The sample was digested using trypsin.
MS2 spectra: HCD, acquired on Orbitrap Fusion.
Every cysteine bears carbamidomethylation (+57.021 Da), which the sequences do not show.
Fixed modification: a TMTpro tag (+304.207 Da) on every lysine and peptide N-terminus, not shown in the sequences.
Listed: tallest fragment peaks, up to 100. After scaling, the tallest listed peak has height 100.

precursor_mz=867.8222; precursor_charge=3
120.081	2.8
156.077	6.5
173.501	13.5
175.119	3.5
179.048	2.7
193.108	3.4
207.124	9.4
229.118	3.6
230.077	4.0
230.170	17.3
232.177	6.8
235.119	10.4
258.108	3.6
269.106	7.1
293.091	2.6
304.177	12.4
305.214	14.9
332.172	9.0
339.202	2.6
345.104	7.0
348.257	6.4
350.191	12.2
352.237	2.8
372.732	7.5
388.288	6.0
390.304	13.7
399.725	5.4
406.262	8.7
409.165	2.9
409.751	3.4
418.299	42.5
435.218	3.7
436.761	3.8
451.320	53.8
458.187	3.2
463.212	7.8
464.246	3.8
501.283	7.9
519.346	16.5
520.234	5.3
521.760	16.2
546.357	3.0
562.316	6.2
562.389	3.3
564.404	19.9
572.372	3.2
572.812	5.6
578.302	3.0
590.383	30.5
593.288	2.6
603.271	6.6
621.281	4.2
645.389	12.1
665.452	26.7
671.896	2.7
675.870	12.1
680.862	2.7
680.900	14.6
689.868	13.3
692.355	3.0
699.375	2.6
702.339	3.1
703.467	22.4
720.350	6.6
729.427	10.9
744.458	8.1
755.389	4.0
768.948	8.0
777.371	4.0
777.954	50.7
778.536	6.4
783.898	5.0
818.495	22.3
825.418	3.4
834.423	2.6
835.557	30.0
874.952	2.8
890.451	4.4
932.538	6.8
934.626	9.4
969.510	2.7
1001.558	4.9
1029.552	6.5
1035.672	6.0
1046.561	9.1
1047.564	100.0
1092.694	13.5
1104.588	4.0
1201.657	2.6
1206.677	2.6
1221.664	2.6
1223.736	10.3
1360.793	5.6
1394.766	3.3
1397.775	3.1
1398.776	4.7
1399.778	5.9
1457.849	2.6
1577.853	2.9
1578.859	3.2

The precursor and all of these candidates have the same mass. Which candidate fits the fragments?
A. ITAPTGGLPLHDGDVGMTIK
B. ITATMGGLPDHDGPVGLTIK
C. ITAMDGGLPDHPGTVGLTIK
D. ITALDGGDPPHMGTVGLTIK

It is D, ITALDGGDPPHMGTVGLTIK. Tally of matched b and y ions: 6 for A, 10 for B, 14 for C and 25 for D.

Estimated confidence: 99%
Fragment matches: 207.12 [internal PH-CO], 229.12 [internal LD], 230.08 [internal DGG], 235.12 [internal PH], 269.11 [internal HM], 305.21 [whole tag], 332.17 [internal PPH], 345.10 [internal DGGD], 390.30 [a1], 418.30 [b1], 451.32 [y1], 463.21 [internal PPHM], 519.35 [b2], 520.23 [internal PPHMG], 562.39 [a3], 564.40 [y2], 572.37 [b3-H2O], 590.38 [b3], 621.28 [internal PPHMGT], 665.45 [y3], 671.90 [y10-H2O^2+], 680.86 [b11-H2O^2+], 680.90 [y10^2+], 689.87 [b11^2+], 703.47 [b4], 729.43 [y11^2+], 755.39 [b12^2+], 768.95 [y12-H2O^2+], 777.95 [y12^2+], 778.54 [y4], 783.90 [b13^2+], 818.50 [b5], 825.42 [b14-H2O^2+], 834.42 [b14^2+], 835.56 [y5], 874.95 [b15-H2O^2+], 932.54 [b7], 934.63 [y6], 1029.55 [b8-H2O], 1035.67 [y7], 1047.56 [b8], 1092.69 [y8], 1223.74 [y9], 1360.79 [y10], 1457.85 [y11]